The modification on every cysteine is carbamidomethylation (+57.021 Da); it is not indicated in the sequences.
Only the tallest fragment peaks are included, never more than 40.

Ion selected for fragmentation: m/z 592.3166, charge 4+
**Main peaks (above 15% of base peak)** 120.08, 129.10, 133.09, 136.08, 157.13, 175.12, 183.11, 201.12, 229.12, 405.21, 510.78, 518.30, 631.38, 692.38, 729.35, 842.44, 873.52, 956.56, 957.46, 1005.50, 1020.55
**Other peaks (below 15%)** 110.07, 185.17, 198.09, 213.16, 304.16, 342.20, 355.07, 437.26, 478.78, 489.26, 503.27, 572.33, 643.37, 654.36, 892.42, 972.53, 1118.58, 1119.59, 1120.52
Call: LDLAGRDLTDYLM[Oxidation]K[GG]ILTER
Confidence: confident
Competing matches: -
Mods: oxidation on M13 and a diglycine remnant of ubiquitin on K14
Chemical formula: C102H172N28O34S
Explained intensity: 63%
Bonds covered: 9 of 18
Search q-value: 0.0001
Neutral mass: 2365.237 Da
Residues whose order the peaks leave open: L1-D2, A4-L12
Explained peaks: 136.08 immonium Y | 175.12 y1 | 201.12 a2 | 229.12 b2 | 304.16 y2 | 342.20 b3 | 405.21 y3 | 437.26 y6 2+ | 478.78 y7-CH4SO 2+ | 503.27 int(LM[Oxidation]K[GG]) | 510.78 y7 2+ | 518.30 y4 | 631.38 y5 | 873.52 y6 | 956.56 y7-CH4SO | 972.53 b16-H2O 2+ | 1020.55 y7

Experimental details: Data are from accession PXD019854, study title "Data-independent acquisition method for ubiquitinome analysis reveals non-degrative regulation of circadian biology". Species of origin: Homo sapiens. Sample details: strain: U2OS; material: cells; treatment: MG132 (proteasome inhibitor); dose: 10 µM; time: 4 h; medium: DMEM with 10% fetal bovine serum; extract: diGly (K-ε-GG) antibody enrichment; fraction: pool P2. Digestion enzyme: trypsin. Precursors were fragmented using HCD; instrument: Q Exactive.